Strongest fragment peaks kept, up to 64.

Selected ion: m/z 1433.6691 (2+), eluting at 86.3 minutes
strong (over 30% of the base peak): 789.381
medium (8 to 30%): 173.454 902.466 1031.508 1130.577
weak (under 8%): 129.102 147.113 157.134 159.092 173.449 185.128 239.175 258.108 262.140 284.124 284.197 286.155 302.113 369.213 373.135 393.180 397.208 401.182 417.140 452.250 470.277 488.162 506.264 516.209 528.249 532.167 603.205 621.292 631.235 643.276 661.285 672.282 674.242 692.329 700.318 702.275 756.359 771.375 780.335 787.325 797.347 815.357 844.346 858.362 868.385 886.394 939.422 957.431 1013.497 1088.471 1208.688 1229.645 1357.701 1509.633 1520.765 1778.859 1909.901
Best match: ALVWDDDAAMGSNYQVVEIPADLMDK (very strong, 99%)
Modified residues: none
Theoretical neutral mass: 2865.3201 Da
Bond coverage: 20 of 25
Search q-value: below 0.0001
Source protein: Elongation factor G (fusA, A0AA86AJA1)
Location: 183-208
Species: Sulfurospirillum multivorans
Order not shown by the fragments: A1-L2, G11-N13
Identified fragments: y1-H2O (129.102), y1 (147.113), a2 (157.134), immonium W (159.092), b2 (185.128), internal DAA (258.108), y2 (262.140), internal PAD (284.124), b3 (284.197), internal VW (286.155), internal WD (302.113), internal DDAA (373.135), y3 (393.180), internal IPAD (397.208), internal VWD (401.182), internal WDD (417.140), b4 (470.277), y4 (506.264), internal VWDD (516.209), internal PADLM (528.249), internal WDDD (532.167), y5 (621.292), internal PADLMD (643.276), y6 (692.329), y7-H2O (771.375), y7 (789.381), b7-H2O (797.347), b7 (815.357), b8-H2O (868.385), b8 (886.394), y8 (902.466), b9-H2O (939.422), b9 (957.431), y9-H2O (1013.497), y9 (1031.508), b10 (1088.471), y10 (1130.577), y11 (1229.645), y12 (1357.701), b14 (1509.633), y13 (1520.765), y16 (1778.859), y17 (1909.901)

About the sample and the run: Species in the dataset: Sulfurospirillum multivorans and Sulfurospirillum cavolei NBRC 109482. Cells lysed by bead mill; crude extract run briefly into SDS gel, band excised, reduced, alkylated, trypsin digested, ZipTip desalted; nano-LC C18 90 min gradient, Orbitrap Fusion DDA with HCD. Recorded for this sample: material: cells; extract: crude extract, short SDS gel cleanup. The protease here was trypsin. Spectra from Orbitrap Fusion, fragmentation method HCD.